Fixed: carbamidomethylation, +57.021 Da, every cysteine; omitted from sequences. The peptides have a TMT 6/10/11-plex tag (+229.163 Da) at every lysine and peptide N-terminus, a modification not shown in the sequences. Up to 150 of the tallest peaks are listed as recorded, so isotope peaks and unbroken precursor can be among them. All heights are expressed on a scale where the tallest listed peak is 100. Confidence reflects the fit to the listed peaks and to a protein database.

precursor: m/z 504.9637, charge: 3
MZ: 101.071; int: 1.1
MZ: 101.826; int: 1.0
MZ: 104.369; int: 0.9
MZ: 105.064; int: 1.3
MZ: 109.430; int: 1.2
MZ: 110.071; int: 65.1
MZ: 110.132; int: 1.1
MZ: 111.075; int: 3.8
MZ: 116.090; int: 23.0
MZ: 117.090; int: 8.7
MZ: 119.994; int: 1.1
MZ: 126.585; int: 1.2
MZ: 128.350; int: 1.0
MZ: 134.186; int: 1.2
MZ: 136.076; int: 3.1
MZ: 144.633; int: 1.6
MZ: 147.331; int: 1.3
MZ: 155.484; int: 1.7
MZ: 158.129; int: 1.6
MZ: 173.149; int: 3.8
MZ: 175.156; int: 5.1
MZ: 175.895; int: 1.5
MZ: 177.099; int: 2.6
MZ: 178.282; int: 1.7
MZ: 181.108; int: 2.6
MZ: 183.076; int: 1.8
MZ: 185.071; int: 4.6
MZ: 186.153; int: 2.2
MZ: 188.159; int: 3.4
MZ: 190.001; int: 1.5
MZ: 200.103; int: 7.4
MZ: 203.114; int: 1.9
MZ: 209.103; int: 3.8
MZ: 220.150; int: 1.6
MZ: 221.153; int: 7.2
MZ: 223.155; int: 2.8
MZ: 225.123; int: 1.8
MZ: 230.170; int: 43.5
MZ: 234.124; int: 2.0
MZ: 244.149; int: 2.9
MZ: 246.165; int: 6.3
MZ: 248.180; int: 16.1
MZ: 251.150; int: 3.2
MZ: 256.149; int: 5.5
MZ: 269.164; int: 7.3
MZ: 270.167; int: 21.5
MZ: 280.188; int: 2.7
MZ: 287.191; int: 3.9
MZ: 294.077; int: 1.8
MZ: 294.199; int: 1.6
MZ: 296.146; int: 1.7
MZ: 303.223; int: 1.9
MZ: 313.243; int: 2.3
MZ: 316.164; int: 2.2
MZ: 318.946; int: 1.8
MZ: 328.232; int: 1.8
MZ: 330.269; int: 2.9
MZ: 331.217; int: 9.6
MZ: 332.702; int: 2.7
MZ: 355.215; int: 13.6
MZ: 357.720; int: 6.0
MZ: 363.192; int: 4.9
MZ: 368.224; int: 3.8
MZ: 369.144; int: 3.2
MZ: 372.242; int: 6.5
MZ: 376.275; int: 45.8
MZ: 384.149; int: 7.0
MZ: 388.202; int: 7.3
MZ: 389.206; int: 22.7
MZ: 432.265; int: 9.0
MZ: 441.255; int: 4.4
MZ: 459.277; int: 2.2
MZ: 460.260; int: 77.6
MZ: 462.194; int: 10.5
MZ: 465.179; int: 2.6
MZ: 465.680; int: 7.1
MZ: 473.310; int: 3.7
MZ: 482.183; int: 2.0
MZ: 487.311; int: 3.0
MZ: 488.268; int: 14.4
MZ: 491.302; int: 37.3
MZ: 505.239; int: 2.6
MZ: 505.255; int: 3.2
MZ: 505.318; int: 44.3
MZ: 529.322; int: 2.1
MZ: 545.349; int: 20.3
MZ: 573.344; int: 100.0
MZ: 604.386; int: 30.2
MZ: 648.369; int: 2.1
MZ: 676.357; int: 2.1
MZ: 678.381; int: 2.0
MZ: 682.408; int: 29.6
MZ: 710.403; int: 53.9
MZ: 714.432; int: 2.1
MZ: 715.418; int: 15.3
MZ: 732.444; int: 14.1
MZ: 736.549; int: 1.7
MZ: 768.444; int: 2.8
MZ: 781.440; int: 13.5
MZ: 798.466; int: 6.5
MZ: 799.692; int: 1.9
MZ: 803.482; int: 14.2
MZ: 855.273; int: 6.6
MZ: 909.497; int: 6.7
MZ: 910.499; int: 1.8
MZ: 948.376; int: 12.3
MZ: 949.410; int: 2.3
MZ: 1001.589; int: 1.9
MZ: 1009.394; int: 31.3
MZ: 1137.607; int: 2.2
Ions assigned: 376.275 [y1]; 491.302 [y2]; 604.386 [y3]; 732.444 [y4]; 803.482 [y5]; 331.217 [b1]; 460.260 [b2]; 573.344 [b3]; 710.403 [b4]; 781.440 [b5]; 909.497 [b6]; 1137.607 [b8]; 714.432 [y4-H2O]; 715.418 [y4-NH3]; 357.720 [y4-H2O++]; 303.223 [a1]; 432.265 [a2]; 545.349 [a3]; 682.408 [a4]; 181.108 [int HA-CO]; 200.103 [int AQ]; 209.103 [int HA]; 223.155 [int LH-CO]; 251.150 [int LH]; 101.071 [imm(Q)]; 110.071 [imm(H)]; 230.170 [tag ion]; 111.075 [imm(H) isotope]; 910.499 [b6 isotope]
Putative IDs:
* TELHAQLDK, firm
Calculated monoisotopic mass: 1511.8713 Da
Explained intensity: 60%
Observed mass: 1511.869 Da
Order not fixed by the main ion series: none

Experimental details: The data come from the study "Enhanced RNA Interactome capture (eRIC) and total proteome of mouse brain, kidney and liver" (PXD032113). Source species: Mus musculus. Proteins were subjected to digestion with trypsin. Spectrometer: Orbitrap Fusion Lumos.